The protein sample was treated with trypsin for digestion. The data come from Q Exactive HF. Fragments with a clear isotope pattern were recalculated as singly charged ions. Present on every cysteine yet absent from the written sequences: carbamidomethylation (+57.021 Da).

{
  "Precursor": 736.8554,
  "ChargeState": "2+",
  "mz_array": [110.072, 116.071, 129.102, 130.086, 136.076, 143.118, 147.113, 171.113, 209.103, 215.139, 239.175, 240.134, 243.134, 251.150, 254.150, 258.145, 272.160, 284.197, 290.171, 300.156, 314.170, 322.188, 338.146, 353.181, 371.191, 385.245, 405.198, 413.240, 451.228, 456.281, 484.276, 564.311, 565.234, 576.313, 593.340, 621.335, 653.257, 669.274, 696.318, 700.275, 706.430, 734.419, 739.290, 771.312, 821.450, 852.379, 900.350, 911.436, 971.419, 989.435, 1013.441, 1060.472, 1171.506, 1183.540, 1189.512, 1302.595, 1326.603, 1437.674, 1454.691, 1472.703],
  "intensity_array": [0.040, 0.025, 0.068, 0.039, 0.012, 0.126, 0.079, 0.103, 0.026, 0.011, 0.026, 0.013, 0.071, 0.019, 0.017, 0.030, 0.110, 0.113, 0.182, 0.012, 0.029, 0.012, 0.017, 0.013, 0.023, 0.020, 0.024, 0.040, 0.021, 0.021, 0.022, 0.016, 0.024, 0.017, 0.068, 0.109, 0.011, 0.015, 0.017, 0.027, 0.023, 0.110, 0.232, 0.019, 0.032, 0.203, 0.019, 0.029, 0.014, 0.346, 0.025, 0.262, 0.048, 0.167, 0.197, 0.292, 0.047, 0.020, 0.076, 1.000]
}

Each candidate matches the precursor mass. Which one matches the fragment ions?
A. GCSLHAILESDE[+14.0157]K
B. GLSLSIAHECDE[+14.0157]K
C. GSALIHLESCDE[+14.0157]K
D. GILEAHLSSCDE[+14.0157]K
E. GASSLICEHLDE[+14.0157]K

GILEAHLSSCDE[+14.0157]K, option D.

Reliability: 0.90
Fragment ions: 110.07 [H immonium] | 129.10 [y(1)-H2O] | 130.09 [y(1)-NH3] | 143.12 [a(2)] | 147.11 [y(1)] | 171.11 [b(2)] | 209.10 [int(AH)] | 215.14 [int(LE-CO)] | 243.13 [int(LE)] | 251.15 [int(HL)] | 272.16 [y(2)-H2O] | 284.20 [b(3)] | 290.17 [y(2)] | 314.17 [int(LEA)] | 322.19 [int(AHL)] | 338.15 [int(EAH)] | 385.25 [a(4)] | 405.20 [y(3)] | 413.24 [b(4)] | 451.23 [int(LEAH)] | 456.28 [a(5)] | 484.28 [b(5)] | 565.23 [y(4)] | 593.34 [a(6)] | 621.34 [b(6)] | 734.42 [b(7)] | 739.29 [y(6)] | 821.45 [b(8)] | 852.38 [y(7)] | 971.42 [y(8)-H2O] | 989.44 [y(8)] | 1060.47 [y(9)] | 1171.51 [y(10)-H2O] | 1183.54 [b(11)] | 1189.51 [y(10)] | 1302.60 [y(11)] | 1326.60 [b(12)] | 1472.70 [prec]